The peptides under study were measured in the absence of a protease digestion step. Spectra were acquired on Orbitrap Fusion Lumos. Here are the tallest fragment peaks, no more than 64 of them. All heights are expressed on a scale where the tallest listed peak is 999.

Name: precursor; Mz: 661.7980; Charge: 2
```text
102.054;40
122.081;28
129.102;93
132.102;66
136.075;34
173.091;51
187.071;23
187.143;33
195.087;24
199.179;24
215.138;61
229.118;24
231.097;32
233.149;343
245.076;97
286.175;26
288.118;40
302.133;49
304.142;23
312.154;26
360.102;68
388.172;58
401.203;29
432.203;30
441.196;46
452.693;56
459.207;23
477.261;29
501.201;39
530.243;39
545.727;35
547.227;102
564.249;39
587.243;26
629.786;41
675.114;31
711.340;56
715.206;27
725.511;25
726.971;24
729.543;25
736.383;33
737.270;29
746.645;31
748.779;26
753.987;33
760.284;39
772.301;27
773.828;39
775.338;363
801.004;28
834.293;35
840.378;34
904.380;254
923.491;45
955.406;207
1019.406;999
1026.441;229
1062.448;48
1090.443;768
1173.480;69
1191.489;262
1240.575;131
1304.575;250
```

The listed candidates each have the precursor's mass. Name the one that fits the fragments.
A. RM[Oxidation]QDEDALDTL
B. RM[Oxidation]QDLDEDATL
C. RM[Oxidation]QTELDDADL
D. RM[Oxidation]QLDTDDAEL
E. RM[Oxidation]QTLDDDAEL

Option B. Tally of matched b and y ions: 8 for A, 13 for B, 4 for C, 5 for D and 5 for E.

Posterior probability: 99%
Explained peaks:
| m/z | ion |
|---|---|
| 132.102 | y1 |
| 233.149 | y2 |
| 304.142 | b2 |
| 432.203 | b3 |
| 547.227 | b4 |
| 775.338 | b6 |
| 388.172 | b6(2+) |
| 904.380 | b7 |
| 452.693 | b7(2+) |
| 1019.406 | b8 |
| 1090.443 | b9 |
| 545.727 | b9(2+) |
| 1191.489 | b10 |
| 215.138 | y2-H2O |
| 286.175 | y3-H2O |
| 401.203 | y4-H2O |
| 530.243 | y5-H2O |
| 711.340 | b6-CH4SO |
| 840.378 | b7-CH4SO |
| 955.406 | b8-CH4SO |
| 501.201 | b8-H2O(2+) |
| 1026.441 | b9-CH4SO |
| 1173.480 | b10-H2O |
| 587.243 | b10-H2O(2+) |
| 1062.448 | a9 |
| 173.091 | internal AT |
| 187.071 | internal DA |
| 229.118 | internal DL |
| 245.076 | internal DE |
| 288.118 | internal DAT |
| 360.102 | internal DED |
| 102.054 | Imm-E |